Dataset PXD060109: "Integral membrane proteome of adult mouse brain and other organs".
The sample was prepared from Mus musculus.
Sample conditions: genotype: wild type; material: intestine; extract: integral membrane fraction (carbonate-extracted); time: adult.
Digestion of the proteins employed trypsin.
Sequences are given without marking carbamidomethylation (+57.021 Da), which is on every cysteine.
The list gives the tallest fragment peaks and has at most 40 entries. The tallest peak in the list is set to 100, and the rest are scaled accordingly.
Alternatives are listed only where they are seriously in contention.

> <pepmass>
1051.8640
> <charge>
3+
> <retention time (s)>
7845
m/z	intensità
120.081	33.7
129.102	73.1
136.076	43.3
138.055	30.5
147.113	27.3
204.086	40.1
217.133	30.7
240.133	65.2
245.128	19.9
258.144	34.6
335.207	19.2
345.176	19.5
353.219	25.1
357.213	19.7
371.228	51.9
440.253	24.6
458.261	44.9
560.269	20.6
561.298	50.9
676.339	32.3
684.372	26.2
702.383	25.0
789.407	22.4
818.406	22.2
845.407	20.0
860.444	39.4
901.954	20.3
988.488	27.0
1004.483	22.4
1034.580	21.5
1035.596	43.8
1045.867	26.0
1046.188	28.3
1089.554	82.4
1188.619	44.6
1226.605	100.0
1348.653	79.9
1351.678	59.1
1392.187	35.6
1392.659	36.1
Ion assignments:
* 147.113 = y1
* 561.298 = y4
* 789.407 = y6
* 860.444 = y7
* 988.488 = y8
* 1089.554 = y9
* 1188.619 = y10
* 1351.678 = y11
* 818.406 = y14^2+
* 1004.483 = y17^2+
* 1226.605 = y21^2+
* 1348.653 = y23^2+
* 1392.187 = y24^2+
* 258.144 = b2
* 371.228 = b3
* 458.261 = b4
* 702.383 = b6
* 845.407 = b15^2+
* 901.954 = b16^2+
* 129.102 = y1-H2O
* 240.133 = b2-H2O
* 353.219 = b3-H2O
* 440.253 = b4-H2O
* 684.372 = b6-H2O
* 1045.867 = prec-H2O^3+
* 1046.188 = prec-NH3^3+
* 217.133 = internal PF-CO
* 245.128 = internal PF
* 560.269 = internal PFSID
* 120.081 = immonium F
* 136.076 = immonium Y
Top hit: EKLSPFPFSIDQEGNIYVTQALDREEK - 0.99
Matched intensity: 82% | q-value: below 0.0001 | Organism: Mus musculus